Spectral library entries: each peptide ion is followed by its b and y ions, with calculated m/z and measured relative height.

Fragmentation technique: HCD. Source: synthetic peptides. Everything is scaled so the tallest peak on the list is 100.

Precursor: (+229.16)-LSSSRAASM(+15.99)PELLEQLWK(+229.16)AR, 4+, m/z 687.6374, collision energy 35
175.119	44	y1
246.156	6	y2
343.254	28	b1
380.729	28	b5++
395.250	11	y4++
430.286	6	b2
451.766	11	b7++
495.283	11	b8++
515.822	44	y6++
517.318	11	b3
568.800	22	b9++
580.343	11	y7++
603.414	11	y3
604.350	6	b4
636.885	17	y8++
663.366	11	y15+++
681.848	22	b11++
693.427	39	y9++
738.390	22	b12++
757.948	11	y10++
789.493	28	y4
794.932	11	b13++
806.475	100	y11++
834.798	6	b18+++
858.477	17	b19+++
859.453	44	b14++
902.577	11	y5
923.508	11	y13++
1030.636	17	y6
1159.678	11	y7

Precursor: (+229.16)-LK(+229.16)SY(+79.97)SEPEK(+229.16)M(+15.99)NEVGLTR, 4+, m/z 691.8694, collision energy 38
175.119	100	y1
276.167	10	y2
343.254	31	b1
350.760	70	b2++
389.251	5	y3
394.276	23	b3++
446.272	23	y4
506.943	3	y11+++
515.791	18	b4++
545.341	41	y5
559.307	19	b5++
610.672	29	b9+++
623.828	95	b6++
646.863	20	y9++
659.684	6	b10+++
674.383	9	y6
697.698	5	b11+++
736.876	18	b8++
740.712	9	b12+++
759.911	21	y11++
773.735	4	b13+++
788.426	14	y7
792.742	11	b14+++
824.432	21	y12++
830.437	4	b15+++
864.120	10	b16+++
867.948	3	y13++
935.461	3	y8
1032.979	3	y15++
1246.648	6	b6

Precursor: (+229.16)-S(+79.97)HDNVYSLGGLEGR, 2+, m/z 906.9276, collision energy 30
175.119	27	y1
232.140	88	y2
361.183	12	y3
397.169	55	b1
474.267	8	y4
531.289	17	y5
588.310	50	y6
649.254	40	b3
670.298	6	b10++
701.394	25	y7
708.847	6	y13++
763.297	12	b4
788.426	45	y8
951.489	56	y9
1025.429	8	b6
1050.558	20	y10
1164.601	100	y11
1279.628	25	y12
1416.687	38	y13

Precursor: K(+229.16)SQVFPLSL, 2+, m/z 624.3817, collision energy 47
132.102	8	y1
219.134	15	y2
332.218	1	y3
429.271	5	y4
445.297	35	b2
573.356	100	b3
672.424	40	b4
819.493	10	b5